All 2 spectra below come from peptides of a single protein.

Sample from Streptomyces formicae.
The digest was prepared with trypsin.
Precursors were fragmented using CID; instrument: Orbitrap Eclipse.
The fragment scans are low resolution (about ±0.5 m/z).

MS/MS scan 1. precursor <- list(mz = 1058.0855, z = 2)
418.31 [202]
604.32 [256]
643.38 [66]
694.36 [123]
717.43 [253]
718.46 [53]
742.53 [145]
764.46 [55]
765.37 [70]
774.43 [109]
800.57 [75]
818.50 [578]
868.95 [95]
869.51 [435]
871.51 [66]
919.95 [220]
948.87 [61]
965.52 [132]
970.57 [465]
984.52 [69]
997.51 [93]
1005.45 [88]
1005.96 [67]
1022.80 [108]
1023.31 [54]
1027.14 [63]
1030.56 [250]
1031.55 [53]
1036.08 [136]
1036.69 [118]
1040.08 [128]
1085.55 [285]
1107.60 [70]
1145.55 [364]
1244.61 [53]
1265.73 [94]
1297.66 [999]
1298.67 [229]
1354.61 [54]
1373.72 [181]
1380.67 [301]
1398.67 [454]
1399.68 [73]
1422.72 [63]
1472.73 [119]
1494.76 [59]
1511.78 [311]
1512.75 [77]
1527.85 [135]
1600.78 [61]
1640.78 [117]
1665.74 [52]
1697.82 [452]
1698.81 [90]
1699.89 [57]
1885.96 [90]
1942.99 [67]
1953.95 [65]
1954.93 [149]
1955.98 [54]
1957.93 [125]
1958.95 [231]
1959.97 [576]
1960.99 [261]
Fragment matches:
y6: 643.38
y7: 742.53
y8: 871.51
y9: 970.57
y10: 1085.55
y12: 1297.66
y13: 1398.67
y14: 1511.78
y15: 1640.78
y16: 1697.82
b1: 418.31
b3: 604.32
b4: 717.43
b5: 818.50
b7: 1030.56
b8: 1145.55
b9: 1244.61
b10: 1373.72
b11: 1472.73
b12: 1600.78
b13: 1699.89
y13-H2O: 1380.67
y14-NH3: 1494.76
b5-H2O: 800.57
b4 13C: 718.46
b7 13C: 1031.55
y12 13C: 1298.67
y13 13C: 1399.68
y14 13C: 1512.75
y16 13C: 1698.81
Plausible peptides:
  [TMTpro]-LGELTPDDVEVQVLAGR (confident, 99%)

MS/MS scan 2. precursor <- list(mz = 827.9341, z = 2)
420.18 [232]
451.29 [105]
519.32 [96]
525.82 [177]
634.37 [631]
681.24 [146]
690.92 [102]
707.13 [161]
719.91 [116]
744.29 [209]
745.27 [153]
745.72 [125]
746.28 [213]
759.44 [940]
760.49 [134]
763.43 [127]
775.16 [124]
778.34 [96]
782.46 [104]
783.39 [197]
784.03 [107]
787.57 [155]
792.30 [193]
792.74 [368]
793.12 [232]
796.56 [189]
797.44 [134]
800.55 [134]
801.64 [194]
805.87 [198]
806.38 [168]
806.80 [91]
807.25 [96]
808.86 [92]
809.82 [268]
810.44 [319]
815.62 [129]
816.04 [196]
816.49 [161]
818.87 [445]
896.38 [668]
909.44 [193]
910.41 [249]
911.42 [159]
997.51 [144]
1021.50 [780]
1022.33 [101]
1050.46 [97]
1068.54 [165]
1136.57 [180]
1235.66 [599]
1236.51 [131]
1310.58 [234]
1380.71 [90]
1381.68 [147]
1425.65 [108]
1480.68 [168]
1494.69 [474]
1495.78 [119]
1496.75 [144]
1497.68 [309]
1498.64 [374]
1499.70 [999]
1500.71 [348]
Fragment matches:
y7: 759.44
y9: 1021.50
y10: 1136.57
y11: 1235.66
b1: 420.18
b2: 519.32
b3: 634.37
b5: 896.38
b6: 997.51
b7: 1068.54
b9: 1310.58
b10: 1381.68
b11: 1480.68
b4-H2O: 763.43
b7-H2O: 1050.46
parent-H2O++: 818.87
y7 13C: 760.49
y9 13C: 1022.33
y11 13C: 1236.51
Plausible peptides:
  [TMTpro]-DVDFDTALEAVR (confident, 99%)

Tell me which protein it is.
glycogen phosphorylase (KY5_5584, A0A291QG66).

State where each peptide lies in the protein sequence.
DVDFDTALEAVR (309-320), LGELTPDDVEVQVLAGR (791-807).

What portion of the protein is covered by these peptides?
29 of 886 amino acid residues (3%).